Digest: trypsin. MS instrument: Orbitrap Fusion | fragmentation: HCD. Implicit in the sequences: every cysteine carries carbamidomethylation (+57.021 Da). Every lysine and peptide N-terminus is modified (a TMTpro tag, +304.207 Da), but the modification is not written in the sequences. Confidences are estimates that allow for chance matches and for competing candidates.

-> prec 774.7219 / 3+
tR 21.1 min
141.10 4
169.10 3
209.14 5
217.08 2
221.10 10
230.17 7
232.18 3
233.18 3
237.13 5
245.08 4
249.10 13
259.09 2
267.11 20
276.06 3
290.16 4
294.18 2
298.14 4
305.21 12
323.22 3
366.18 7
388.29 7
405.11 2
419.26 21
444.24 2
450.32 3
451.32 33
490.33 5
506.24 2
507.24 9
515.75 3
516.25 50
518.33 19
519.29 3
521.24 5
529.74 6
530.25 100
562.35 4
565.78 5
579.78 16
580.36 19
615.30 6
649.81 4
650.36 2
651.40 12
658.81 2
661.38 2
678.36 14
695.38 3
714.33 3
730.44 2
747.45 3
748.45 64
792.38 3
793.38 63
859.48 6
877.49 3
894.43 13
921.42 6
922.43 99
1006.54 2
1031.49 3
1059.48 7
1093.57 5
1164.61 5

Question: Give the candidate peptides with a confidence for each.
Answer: NVCDEHVASEEPAEK, 99%

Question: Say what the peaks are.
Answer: y1 +K = 451.32 | y2 +E = 580.36 | y3 +A = 651.40 | y4 +P = 748.45 | y5 +E = 877.49 | y6 +E = 1006.54 | y7 +S = 1093.57 | y8 +A = 1164.61 | b1 +N = 419.26 | b2 +V = 518.33 | b3 +C = 678.36 | b4 +D = 793.38 | b5 +E = 922.43 | b6 +H = 1059.48 | b6 2+ = 530.25 | b7 2+ +V = 579.78 | b8 2+ +A = 615.30 | b9 2+ +S = 658.81 | y2-H2O = 562.35 | y4-H2O = 730.44 | y5-H2O = 859.48 | b6-H2O 2+ = 521.24 | b9-H2O 2+ = 649.81 | b10-H2O 2+ = 714.33 | a2 = 490.33 | a3 = 650.36 | a5 = 894.43 | a6 = 1031.49 | int PA-CO = 141.10 | int PA = 169.10 | int HV-CO = 209.14 | int SE = 217.08 | int HV = 237.13 | int DE = 245.08 | int EH-H2O = 249.10 | int EE = 259.09 | int EH = 267.11 | int CD = 276.06 | int EPA = 298.14 | int EHV = 366.18 | int CDE = 405.11 | cleaved tag = 305.21

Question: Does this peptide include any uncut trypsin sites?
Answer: No missed cleavages.